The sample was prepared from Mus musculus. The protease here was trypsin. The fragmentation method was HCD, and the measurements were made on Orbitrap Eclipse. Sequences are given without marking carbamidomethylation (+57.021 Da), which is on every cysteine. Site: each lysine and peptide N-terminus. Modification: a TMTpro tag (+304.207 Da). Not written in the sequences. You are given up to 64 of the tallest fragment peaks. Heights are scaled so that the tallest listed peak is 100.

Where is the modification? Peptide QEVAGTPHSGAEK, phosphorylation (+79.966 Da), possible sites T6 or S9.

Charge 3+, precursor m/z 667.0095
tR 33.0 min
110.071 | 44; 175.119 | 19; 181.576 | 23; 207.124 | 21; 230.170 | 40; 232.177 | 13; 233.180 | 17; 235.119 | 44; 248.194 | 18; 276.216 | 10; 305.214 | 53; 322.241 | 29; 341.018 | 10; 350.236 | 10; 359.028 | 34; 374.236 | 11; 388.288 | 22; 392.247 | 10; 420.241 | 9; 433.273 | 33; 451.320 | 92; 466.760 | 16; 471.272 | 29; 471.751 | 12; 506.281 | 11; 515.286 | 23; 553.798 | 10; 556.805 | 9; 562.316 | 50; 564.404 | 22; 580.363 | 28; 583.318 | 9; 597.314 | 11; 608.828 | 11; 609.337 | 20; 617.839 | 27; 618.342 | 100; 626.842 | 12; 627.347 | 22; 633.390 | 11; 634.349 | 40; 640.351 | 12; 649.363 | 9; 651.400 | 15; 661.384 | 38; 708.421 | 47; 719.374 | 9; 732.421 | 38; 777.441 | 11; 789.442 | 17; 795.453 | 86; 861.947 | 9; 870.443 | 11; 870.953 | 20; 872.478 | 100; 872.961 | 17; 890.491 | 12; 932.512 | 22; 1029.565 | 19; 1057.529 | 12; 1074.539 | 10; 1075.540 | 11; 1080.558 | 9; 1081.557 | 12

Site: T6. Peptide: QEVAGT(+79.97)PHSGAEK. It is T6, and not S9, that fits y7 2+ at 515.286, y5 at 795.453 and y6 at 932.512.

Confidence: 0.99
Fragment matches: 110.071 imm H; 207.124 internal-PH-CO; 235.119 internal-PH; 305.214 cleaved tag; 433.273 b1; 451.320 y1; 466.760 y6 2+; 506.281 y7-H2O 2+; 515.286 y7 2+; 553.798 b8-H3PO4 2+; 556.805 y8-H3PO4 2+; 562.316 b2; 580.363 y2; 597.314 b9-H3PO4 2+; 633.390 a3; 634.349 precursor-H3PO4 3+; 651.400 y3; 661.384 b3; 708.421 y4; 732.421 b4; 777.441 y5-H2O; 789.442 b5; 795.453 y5; 872.478 b6-H3PO4; 932.512 y6; 1029.565 y7